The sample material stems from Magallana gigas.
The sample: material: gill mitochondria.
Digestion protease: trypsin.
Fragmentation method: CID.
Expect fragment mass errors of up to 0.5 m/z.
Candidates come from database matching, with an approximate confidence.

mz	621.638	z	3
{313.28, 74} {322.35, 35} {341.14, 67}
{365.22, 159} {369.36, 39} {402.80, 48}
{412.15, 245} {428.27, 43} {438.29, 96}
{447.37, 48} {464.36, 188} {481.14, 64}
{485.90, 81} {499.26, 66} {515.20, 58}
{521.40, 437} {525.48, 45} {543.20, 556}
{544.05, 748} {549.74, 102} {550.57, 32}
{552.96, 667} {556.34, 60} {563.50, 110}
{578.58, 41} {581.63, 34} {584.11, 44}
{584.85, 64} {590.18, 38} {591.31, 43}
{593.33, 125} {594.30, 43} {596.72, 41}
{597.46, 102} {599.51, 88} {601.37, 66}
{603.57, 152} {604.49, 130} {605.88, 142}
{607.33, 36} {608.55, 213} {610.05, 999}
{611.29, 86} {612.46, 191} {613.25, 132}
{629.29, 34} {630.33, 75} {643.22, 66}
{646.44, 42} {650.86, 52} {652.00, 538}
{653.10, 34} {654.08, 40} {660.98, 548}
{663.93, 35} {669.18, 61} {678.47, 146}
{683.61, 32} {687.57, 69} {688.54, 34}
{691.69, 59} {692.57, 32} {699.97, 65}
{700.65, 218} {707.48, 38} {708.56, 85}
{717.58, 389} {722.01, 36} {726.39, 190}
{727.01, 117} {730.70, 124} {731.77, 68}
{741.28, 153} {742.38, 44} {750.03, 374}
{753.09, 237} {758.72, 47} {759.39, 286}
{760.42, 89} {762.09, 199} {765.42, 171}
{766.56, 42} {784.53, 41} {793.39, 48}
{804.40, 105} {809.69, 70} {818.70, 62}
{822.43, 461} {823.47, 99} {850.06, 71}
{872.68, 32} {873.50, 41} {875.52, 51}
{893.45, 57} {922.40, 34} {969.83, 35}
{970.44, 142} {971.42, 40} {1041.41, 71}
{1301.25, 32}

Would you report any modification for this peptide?
No, nothing to report.

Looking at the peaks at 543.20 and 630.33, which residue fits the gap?
Observed 87.13, residue mass 87.03, matched to serine (S).

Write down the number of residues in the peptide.
The peptide has 19 residues.

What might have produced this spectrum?
VGALAMSEPNAGSDVVSMK
Confidence in the match: 99%
Other possibilities: nothing close

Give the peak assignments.
y3: 365.22
b5 or y8(2+): 412.15
y9-H2O(2+): 438.29
y4: 464.36
b10(2+): 485.90
b11(2+): 521.40
b6: 543.20
b12(2+): 549.74
y11(2+): 552.96
b13(2+): 593.33
y12-H2O(2+): 608.55
b7: 630.33
b14(2+): 650.86
y13-H2O(2+): 652.00
y13(2+): 660.98
y6: 678.47
b15(2+): 700.65
y14-H2O(2+): 717.58
y14(2+): 726.39
b16(2+): 750.03
y15-H2O(2+): 753.09
b8: 759.39
b8+i: 760.42
y15(2+): 762.09
y7: 765.42
y7+i: 766.56
b17(2+): 793.39
y8-H2O: 804.40
y8: 822.43
y8+i: 823.47
y9: 893.45
b10: 970.44
b10+i: 971.42

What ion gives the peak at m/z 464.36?
The signal at m/z 464.36 is annotated y4: the last 4 residues (VSMK), charge 1+.

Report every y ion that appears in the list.
y3, y4, y6, y7, y8, y9, y11, y13, y14 and y15.

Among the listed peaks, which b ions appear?
b6, b7, b8, b10, b11, b12, b13, b14, b15, b16 and b17.

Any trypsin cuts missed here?
Missed sites: 0.